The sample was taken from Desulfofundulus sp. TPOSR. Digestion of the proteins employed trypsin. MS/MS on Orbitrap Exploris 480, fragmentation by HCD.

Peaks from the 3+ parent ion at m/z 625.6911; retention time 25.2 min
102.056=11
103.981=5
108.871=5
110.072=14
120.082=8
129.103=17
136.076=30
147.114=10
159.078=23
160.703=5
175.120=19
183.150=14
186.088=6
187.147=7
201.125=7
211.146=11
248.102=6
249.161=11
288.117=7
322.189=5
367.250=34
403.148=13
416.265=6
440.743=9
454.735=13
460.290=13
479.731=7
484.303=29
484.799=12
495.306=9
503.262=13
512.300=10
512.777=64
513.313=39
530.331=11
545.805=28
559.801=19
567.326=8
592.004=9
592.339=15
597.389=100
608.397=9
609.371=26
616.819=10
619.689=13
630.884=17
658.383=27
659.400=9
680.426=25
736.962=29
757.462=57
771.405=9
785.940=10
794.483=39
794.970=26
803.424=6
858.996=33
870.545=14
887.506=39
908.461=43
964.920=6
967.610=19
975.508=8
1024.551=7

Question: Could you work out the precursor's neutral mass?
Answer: 1874.051 Da, from (m/z − 1.00728) × 3.

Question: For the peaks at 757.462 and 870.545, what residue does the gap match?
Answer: A difference of 113.083 is observed; it matches leucine or isoleucine (L/I), residue mass 113.084.

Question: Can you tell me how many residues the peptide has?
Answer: Number of residues: 16.

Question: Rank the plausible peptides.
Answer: {"TGEDIVRHPLVQEIIR": "near certain, 99%"}

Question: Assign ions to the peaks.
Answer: 175.12 is y1 | 530.33 is y4 | 757.46 is y6 | 870.55 is y7 | 967.61 is y8 | 484.30 is y8++ | 630.88 is y10++ | 680.43 is y11++ | 736.96 is y12++ | 794.48 is y13++ | 859.00 is y14++ | 887.51 is y15++ | 592.00 is y15+++ | 159.08 is b2 | 288.12 is b3 | 403.15 is b4 | 771.41 is b7 | 908.46 is b8 | 454.74 is b8++ | 503.26 is b9++ | 559.80 is b10++ | 513.31 is y4-NH3 | 619.69 is precursor-H2O+++ | 183.15 is int(PL-CO) | 211.15 is int(PL) | 102.06 is E immonium | 110.07 is H immonium | 592.34 is y15+++ isotope